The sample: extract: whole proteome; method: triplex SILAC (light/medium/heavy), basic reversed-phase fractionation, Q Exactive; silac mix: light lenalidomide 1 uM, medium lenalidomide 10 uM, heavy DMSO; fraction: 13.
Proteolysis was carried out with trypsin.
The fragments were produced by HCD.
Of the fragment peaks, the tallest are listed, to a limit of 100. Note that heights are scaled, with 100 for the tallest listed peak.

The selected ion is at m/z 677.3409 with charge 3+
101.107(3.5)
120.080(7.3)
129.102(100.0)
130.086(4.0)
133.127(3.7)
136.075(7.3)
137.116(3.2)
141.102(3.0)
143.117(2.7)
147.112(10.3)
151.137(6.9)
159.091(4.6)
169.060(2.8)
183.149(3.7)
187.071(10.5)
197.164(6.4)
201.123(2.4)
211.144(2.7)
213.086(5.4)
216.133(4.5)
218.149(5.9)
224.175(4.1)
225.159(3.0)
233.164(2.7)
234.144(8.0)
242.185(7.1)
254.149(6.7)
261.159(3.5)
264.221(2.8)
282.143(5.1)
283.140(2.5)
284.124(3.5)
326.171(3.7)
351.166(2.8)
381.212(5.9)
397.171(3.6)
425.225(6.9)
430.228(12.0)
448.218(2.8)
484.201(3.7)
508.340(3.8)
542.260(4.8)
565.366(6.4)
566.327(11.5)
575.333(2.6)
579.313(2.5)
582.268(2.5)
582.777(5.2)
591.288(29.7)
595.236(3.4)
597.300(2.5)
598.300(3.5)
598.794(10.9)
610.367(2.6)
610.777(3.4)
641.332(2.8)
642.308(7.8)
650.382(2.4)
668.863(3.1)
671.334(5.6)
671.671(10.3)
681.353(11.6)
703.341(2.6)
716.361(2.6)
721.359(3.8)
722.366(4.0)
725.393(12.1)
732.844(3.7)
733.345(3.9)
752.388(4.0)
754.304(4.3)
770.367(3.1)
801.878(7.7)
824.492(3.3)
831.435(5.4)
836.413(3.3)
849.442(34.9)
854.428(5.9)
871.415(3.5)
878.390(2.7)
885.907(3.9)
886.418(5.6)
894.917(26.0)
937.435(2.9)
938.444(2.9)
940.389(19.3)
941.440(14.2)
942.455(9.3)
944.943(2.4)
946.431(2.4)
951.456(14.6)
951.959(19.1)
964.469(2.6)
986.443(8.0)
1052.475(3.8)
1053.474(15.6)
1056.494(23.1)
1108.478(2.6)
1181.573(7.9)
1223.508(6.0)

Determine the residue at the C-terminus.
K, lysine.

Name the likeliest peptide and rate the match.
KLWGDRYFDPAN[Deamidated]GKFSK (0.99)

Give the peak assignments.
* 101.107 = a1
* 120.080 = imm(F)
* 129.102 = y1-18
* 130.086 = y1-17
* 136.075 = imm(Y)
* 147.112 = y1
* 159.091 = imm(W)
* 216.133 = y2-18
* 224.175 = b2-18
* 225.159 = b2-17
* 234.144 = y2
* 242.185 = b2
* 284.124 = DPA internal
* 381.212 = y3
* 425.225 = y8^2
* 448.218 = N[Deamidated]GKF internal
* 566.327 = y5
* 582.268 = DRYF internal
* 582.777 = b9-17^2
* 591.288 = b9^2
* 671.334 = precursor-18^3
* 671.671 = precursor-18^3 13C
* 681.353 = y6
* 732.844 = b12^2
* 733.345 = b12^2 13C
* 752.388 = y7
* 801.878 = y14^2
* 831.435 = y8-18
* 849.442 = y8
* 885.907 = y15-18^2
* 894.917 = y15^2
* 942.455 = b16^2
* 951.456 = y16^2
* 951.959 = y16^2 13C
* 964.469 = y9
* 1181.573 = b9

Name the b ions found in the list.
b2, b9, b12 and b16.

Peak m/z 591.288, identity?
The identity of the m/z 591.288 peak is b9^2: the first 9 residues (KLWGDRYFD), charge 2+.

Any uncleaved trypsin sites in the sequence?
3, namely after K1, R6 and K14.

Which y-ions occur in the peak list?
y1, y2, y3, y5, y6, y7, y8, y9, y14, y15 and y16.